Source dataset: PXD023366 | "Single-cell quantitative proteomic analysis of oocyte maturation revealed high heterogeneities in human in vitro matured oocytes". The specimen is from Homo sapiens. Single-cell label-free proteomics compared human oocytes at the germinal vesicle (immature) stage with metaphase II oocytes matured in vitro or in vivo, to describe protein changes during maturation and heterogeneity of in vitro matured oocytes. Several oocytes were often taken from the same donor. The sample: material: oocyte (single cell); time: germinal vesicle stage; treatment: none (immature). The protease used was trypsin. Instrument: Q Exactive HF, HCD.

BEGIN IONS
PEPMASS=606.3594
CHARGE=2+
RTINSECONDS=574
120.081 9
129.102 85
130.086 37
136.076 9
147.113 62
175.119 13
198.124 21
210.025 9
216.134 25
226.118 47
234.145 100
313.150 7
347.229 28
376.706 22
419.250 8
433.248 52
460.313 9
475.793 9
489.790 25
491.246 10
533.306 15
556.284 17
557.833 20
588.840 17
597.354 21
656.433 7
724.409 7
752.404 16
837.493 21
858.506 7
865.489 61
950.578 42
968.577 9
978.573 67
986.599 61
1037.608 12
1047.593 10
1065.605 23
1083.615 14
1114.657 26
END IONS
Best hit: PQSSRPVLLSK (99%)
Intensity explained: 89%
Cleavages seen: 8 of 10
Protein match: WD repeat and FYVE domain-containing protein 1 (WDFY1, Q8IWB7)
Precursor neutral mass: 1210.704 Da
Peak labels:
* 129.102 = y1-H2O
* 130.086 = y1-NH3
* 147.113 = y1
* 198.124 = a2
* 216.134 = y2-H2O
* 226.118 = b2
* 234.145 = y2
* 313.150 = b3
* 347.229 = y3
* 376.706 = b7(2+)
* 433.248 = b8(2+)
* 460.313 = y4
* 489.790 = b9(2+)
* 533.306 = b10(2+)
* 556.284 = b5
* 557.833 = y10(2+)
* 597.354 = parent-H2O(2+)
* 656.433 = y6
* 724.409 = a7
* 752.404 = b7
* 837.493 = a8
* 865.489 = b8
* 950.578 = a9
* 978.573 = b9
* 986.599 = y9
* 1037.608 = a10
* 1047.593 = b10-H2O
* 1065.605 = b10
* 1114.657 = y10